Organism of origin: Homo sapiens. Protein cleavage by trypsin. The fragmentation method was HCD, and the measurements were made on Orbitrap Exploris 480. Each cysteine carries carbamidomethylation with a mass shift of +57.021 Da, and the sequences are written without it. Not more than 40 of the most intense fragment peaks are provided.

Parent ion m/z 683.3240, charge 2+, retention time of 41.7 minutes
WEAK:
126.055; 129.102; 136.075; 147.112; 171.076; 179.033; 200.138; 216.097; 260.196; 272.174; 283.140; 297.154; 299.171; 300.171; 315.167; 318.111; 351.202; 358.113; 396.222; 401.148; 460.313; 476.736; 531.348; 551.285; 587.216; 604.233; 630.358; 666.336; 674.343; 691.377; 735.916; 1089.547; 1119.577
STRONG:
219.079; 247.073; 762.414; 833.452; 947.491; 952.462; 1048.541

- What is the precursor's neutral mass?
  The m/z less the proton mass (1.00728), all multiplied by 2, is 1364.633 Da.

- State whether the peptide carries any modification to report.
  No, nothing to report.

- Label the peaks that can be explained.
  147.112 y1 +K; 260.196 y2 +L; 460.313 y4 +SL; 531.348 y5 +A; 691.377 y6 +C; 762.414 y7 +A; 833.452 y8 +A; 947.491 y9 +N; 1048.541 y10 +T; 1119.577 y11 +A; 247.073 b2 +DM; 318.111 b3 +A; 604.233 b6 +TNA; 129.102 y1-H2O; 551.285 y11-H2O 2+; 401.148 b4-H2O; 587.216 b6-NH3; 219.079 a2; 216.097 int(TN)

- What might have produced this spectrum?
  DMATNAACASLLK - 99%